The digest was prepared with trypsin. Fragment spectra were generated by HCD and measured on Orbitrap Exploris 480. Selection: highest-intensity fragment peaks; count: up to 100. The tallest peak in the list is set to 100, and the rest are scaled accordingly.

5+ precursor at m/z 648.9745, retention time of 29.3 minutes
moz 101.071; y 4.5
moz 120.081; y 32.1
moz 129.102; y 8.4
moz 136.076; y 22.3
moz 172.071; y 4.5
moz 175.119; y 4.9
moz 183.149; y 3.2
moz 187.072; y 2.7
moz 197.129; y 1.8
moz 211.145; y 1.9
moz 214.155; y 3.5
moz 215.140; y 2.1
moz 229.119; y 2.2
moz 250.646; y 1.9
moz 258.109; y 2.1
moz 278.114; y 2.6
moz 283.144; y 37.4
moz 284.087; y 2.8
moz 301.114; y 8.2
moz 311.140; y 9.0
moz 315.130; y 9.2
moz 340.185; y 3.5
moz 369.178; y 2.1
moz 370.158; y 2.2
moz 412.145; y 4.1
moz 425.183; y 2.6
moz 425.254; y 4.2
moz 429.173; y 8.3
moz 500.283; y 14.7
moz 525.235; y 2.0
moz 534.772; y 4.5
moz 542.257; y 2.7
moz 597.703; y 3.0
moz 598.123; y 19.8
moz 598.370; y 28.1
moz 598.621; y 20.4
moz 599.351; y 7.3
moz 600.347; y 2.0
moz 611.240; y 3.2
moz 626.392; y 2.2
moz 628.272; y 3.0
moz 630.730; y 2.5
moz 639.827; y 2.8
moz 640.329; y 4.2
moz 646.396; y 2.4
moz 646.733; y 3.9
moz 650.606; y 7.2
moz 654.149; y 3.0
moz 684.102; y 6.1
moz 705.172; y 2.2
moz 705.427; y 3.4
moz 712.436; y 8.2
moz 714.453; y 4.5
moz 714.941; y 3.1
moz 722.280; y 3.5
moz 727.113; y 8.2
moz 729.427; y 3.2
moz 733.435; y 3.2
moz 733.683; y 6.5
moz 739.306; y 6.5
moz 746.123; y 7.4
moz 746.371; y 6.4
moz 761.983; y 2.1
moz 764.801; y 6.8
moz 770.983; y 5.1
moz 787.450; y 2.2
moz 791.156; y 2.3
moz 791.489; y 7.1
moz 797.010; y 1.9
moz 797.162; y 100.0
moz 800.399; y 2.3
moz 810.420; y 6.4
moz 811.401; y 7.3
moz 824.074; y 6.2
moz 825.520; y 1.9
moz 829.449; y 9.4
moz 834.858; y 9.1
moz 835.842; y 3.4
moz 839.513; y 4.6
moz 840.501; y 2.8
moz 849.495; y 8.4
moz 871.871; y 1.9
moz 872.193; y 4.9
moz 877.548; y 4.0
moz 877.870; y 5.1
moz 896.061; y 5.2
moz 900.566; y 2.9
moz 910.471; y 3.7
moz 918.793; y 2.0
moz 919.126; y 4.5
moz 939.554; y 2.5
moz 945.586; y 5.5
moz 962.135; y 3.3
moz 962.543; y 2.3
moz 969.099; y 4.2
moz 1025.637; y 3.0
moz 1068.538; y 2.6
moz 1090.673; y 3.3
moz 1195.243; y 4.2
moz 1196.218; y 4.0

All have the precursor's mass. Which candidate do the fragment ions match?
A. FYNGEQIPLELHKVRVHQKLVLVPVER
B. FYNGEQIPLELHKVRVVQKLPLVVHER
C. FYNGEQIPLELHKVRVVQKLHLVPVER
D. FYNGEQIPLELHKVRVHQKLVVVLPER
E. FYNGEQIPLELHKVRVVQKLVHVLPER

Answer: C

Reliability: 99%
Identified fragments: 175.12 [y1], 500.28 [y4], 250.65 [y4++], 599.35 [y5], 712.44 [y6], 849.50 [y7], 425.25 [y7++], 1090.67 [y9], 900.57 [y15++], 969.10 [y16++], 646.40 [y16+++], 1025.64 [y17++], 684.10 [y17+++], 727.11 [y18+++], 764.80 [y19+++], 1195.24 [y20++], 797.16 [y20+++], 834.86 [y21+++], 877.55 [y22+++], 939.55 [y24+++], 311.14 [b2], 425.18 [b3], 611.24 [b5], 739.31 [b6], 962.54 [b16++], 722.28 [b6-NH3], 283.14 [a2], 172.07 [internal NG], 183.15 [internal IP-CO], 187.07 [internal GE], 197.13 [internal VP], 211.15 [internal IP], 229.12 [internal VE], 258.11 [internal EQ], 278.11 [internal YN], 301.11 [internal NGE], 315.13 [internal GEQ], 340.19 [internal PLE], 429.17 [internal NGEQ], 101.07 [immonium Q], 120.08 [immonium F], 136.08 [immonium Y], 646.73 [y16+++ isotope]